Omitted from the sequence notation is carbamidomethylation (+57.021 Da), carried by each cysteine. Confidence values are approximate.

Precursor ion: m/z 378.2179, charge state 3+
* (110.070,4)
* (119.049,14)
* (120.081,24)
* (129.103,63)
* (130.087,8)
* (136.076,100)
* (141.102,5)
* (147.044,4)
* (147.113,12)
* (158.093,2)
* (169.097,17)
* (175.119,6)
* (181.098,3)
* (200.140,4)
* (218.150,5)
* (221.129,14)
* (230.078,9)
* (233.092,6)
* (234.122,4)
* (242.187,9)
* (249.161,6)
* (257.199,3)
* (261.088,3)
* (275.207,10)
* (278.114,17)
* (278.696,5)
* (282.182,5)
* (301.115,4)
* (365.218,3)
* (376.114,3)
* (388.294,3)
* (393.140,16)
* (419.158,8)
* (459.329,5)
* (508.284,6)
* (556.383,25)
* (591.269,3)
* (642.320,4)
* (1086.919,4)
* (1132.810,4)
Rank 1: YNDALPALKK 99%
Calculated monoisotopic mass: 1131.6288 Da
Precursor error: +2.7 ppm
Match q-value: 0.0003
Interpreted peaks:
m/z 147.113: y1
m/z 275.207: y2
m/z 388.294: y3
m/z 459.329: y4
m/z 556.383: y5
m/z 278.696: y5++
m/z 278.114: b2
m/z 393.140: b3
m/z 129.103: y1-H2O
m/z 130.087: y1-NH3
m/z 257.199: y2-H2O
m/z 261.088: b2-NH3
m/z 376.114: b3-NH3
m/z 141.102: internal PA-CO
m/z 169.097: internal PA
m/z 230.078: internal ND
m/z 242.187: internal LK
m/z 282.182: internal ALP
m/z 301.115: internal NDA
m/z 136.076: imm. Y

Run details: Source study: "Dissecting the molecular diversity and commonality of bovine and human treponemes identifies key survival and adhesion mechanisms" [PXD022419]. Sample details: organism: Treponema pedis; material: cell pellet. Enzyme used for proteolysis: trypsin. Data acquired on Q Exactive.